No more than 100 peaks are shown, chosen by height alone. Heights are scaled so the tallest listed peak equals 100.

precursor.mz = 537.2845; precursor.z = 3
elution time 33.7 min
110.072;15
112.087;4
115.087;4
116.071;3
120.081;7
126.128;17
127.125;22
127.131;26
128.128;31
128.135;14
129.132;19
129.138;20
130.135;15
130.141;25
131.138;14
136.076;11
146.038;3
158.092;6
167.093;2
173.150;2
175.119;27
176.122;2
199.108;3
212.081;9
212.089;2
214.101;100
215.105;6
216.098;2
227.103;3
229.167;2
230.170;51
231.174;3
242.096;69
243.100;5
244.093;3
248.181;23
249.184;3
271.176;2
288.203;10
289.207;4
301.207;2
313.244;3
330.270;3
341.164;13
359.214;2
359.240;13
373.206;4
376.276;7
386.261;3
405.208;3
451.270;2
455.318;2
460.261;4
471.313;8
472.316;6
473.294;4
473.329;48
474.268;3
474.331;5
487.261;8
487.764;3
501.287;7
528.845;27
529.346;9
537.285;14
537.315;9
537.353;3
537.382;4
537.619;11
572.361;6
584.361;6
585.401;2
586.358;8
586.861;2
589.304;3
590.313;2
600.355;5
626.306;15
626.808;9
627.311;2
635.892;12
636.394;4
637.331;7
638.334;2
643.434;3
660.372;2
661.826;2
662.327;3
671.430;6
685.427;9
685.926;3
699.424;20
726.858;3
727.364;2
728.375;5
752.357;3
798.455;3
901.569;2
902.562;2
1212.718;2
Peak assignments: 175.119 y1, 288.203 y2, 359.240 y3, 474.268 y4, 637.331 y5, 752.357 y6, 359.214 b1, 460.261 b2, 589.304 b3, 373.206 b4++, 487.261 b6++, 626.306 b8++, 661.826 b9++, 158.092 y1-NH3, 271.176 y2-NH3, 728.375 b4-NH3, 537.285 p+++, 112.087 imm R-NH3, 136.076 imm Y, 230.170 cleaved tag, 126.128 reporter ion, 127.125 reporter ion, 127.131 reporter ion, 128.128 reporter ion, 128.135 reporter ion, 129.132 reporter ion, 129.138 reporter ion, 130.135 reporter ion, 130.141 reporter ion, 131.138 reporter ion, 176.122 y1 M+1, 231.174 cleaved tag M+1, 289.207 y2 M+1, 487.764 b6++ M+1, 626.808 b8++ M+1, 627.311 b8++ M+2, 638.334 y5 M+1, 662.327 b9++ M+1
Possible sequences:
  (+229.16)-ETERLDYDAIR [99%]
Modified residues: a TMT 6/10/11-plex tag on the N-terminus | Chemical formula: C66[13C]4H113N18[15N]O24 | Calculated monoisotopic mass: 1608.8310 Da | Precursor mass error: +0.4 ppm | Cleavages seen: 10 of 10 | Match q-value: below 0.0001 | Observed mass: 1608.832 Da

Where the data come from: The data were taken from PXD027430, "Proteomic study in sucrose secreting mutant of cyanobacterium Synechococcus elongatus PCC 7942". Species: Synechococcus elongatus PCC 7942 = FACHB-805. Sample details: strain: PCC 7942. The digest was prepared with trypsin. Data were collected on Q Exactive HF.